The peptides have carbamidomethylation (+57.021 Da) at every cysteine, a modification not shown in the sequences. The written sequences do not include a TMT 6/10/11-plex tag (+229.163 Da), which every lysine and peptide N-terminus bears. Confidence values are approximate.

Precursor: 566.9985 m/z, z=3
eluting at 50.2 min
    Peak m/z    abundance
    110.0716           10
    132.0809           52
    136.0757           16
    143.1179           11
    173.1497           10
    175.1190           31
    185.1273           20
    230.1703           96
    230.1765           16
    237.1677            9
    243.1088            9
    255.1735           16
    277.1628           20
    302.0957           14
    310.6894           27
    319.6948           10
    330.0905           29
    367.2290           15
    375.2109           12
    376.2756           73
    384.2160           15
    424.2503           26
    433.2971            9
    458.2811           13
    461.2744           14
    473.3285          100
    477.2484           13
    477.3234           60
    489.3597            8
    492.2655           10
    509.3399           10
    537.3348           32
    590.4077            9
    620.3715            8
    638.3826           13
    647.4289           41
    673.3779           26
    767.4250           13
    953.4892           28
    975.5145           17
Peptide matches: {"HGLTEADVGITK": "secure, 99%"}
PTMs: only the fixed ones; Chemical formula: C69[13C]8H129N17[15N]2O23; Theoretical neutral mass: 1697.9718 Da; Precursor mass error: +1.1 ppm; Share of listed intensity explained: 53%; Cleavages seen: 10 of 11; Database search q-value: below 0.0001; Protein: Pseudouridylate synthase 7 homolog (PUS7, Q96PZ0); Organism: Homo sapiens; Order taken from the database: A6-D7
Ions assigned: cleaved tag (230.1703); y1 (376.2756); y2 (477.3234); y4 (647.4289); b3 (537.3348); b7 (953.4892); b4-H2O^2 (310.6894); b2 (424.2503); b5^2 (384.2160); b1 (367.2290); b4 (638.3826); b5 (767.4250); b7^2 (477.2484); b5-H2O^2 (375.2109); a3 (509.3399); imm. H (110.0716); b4^2 (319.6948); y3 (590.4077); b4-H2O (620.3715)

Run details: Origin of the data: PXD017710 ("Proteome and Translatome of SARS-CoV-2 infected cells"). organism=Homo sapiens. The peptides result from digestion with trypsin. How were the spectra acquired? On Q Exactive HF, using HCD.